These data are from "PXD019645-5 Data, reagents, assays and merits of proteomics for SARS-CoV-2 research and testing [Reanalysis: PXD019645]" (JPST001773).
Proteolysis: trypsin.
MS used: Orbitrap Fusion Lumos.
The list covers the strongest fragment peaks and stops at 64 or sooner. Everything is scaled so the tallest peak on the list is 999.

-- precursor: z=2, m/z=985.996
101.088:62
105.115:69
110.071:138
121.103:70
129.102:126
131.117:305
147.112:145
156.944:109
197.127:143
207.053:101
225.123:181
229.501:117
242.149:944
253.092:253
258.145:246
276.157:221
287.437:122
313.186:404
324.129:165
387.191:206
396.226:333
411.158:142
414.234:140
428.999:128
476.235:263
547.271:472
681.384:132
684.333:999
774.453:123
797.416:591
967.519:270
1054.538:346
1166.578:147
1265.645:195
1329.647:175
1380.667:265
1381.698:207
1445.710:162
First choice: LQATLDM[Oxidation]QSGIIHAAEEK [almost certain, 99%]
Monoisotopic mass: 1969.9779 Da
Matched intensity: 72%
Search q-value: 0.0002
Ion assignments: 110.071 H immonium, 129.102 y1-H2O, 147.112 y1, 225.123 b2-NH3, 242.149 b2, 258.145 y2-H2O, 276.157 y2, 313.186 b3, 387.191 y3-H2O, 396.226 b4-H2O, 414.234 b4, 476.235 y4, 547.271 y5, 684.333 y6, 797.416 y7, 967.519 y9, 1054.538 y10, 1265.645 y12-CH4SO, 1329.647 y12, 1380.667 y13-CH4SO